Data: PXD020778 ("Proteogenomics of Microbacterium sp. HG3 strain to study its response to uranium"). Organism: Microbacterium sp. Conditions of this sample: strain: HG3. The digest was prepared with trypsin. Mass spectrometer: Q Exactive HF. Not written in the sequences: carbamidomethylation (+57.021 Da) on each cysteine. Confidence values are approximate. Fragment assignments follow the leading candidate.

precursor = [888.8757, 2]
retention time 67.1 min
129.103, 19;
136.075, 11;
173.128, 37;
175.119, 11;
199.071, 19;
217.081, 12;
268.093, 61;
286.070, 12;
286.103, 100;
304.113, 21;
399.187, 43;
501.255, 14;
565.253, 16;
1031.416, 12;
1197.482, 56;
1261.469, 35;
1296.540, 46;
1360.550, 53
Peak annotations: Imm-Y at 136.075; y(1) at 175.119; b(2)-H2O at 199.071; b(2) at 217.081; b(3)-H2O at 286.103; b(3) at 304.113; b(4)-H2O at 399.187; y(4)-CH4SO at 501.255; y(4) at 565.253; y(8) at 1031.416; y(10)-CH4SO at 1197.482; y(10) at 1261.469; y(11)-CH4SO at 1296.540; y(11) at 1360.550
Leading candidate: DTSIVDDSTYDGWM(ox)R
Probability: 99%
Not ruled out: none
Monoisotopic mass: 1775.7308 Da
Precursor mass error: +3.4 ppm
Intensity explained: 78%
Cleavages seen: 7 of 14
Measured neutral mass: 1775.737 Da
Order not fixed by the main ion series: D1-T2, S8-D11, G12-M14